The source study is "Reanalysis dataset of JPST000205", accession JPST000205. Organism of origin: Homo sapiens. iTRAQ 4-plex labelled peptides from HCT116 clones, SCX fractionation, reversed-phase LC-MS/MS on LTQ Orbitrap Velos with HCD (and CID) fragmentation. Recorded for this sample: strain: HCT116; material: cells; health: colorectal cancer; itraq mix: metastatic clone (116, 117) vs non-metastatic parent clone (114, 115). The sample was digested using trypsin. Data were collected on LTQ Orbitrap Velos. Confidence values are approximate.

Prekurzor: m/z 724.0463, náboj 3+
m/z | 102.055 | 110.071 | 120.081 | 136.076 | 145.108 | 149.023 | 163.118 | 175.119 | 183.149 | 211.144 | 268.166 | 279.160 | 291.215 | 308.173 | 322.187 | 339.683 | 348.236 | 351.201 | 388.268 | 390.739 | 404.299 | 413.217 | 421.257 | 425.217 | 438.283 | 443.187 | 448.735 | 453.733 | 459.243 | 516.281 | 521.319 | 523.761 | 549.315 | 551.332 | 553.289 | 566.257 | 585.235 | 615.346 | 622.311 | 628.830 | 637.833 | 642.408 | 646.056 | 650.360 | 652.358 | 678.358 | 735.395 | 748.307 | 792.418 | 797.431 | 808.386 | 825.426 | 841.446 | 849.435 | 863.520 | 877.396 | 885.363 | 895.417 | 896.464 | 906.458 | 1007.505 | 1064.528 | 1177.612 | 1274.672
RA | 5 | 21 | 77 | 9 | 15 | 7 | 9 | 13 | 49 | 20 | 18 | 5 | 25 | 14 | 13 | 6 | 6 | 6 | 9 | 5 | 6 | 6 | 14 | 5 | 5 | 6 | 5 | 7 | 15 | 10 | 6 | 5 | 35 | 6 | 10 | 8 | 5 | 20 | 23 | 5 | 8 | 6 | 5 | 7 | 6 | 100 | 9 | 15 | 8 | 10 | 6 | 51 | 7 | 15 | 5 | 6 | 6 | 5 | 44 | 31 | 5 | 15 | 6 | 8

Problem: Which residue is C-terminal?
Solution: The residue is arginine (R).

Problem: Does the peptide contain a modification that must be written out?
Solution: Yes. Modification entry: an iTRAQ 4-plex tag on the N-terminus.

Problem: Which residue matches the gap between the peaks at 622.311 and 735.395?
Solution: The residue matching the gap of 113.084 is leucine or isoleucine (L/I), residue mass 113.084.

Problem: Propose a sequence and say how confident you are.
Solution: (+144.10)-YLQEFAPLGTGGGLYHFR, probability 99%

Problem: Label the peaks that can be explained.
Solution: [(175.119, "y1"), (322.187, "y2"), (459.243, "y3"), (622.311, "y4"), (735.395, "y5"), (792.418, "y6"), (849.435, "y7"), (425.217, "y7 2+"), (906.458, "y8"), (453.733, "y8 2+"), (1007.505, "y9"), (1064.528, "y10"), (1177.612, "y11"), (1274.672, "y12"), (637.833, "y12 2+"), (308.173, "b1"), (421.257, "b2"), (549.315, "b3"), (678.358, "b4"), (825.426, "b5"), (896.464, "b6"), (523.761, "y10-H2O 2+"), (628.830, "y12-H2O 2+"), (521.319, "a3"), (650.360, "a4"), (797.431, "a5"), (183.149, "internal PL-CO"), (211.144, "internal PL"), (268.166, "internal PLG"), (102.055, "imm(E)"), (110.071, "imm(H)"), (120.081, "imm(F)"), (136.076, "imm(Y)"), (145.108, "whole tag")]

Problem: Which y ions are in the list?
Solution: y1, y2, y3, y4, y5, y6, y7, y8, y9, y10, y11 and y12.

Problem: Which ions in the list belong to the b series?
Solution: b1, b2, b3, b4, b5 and b6.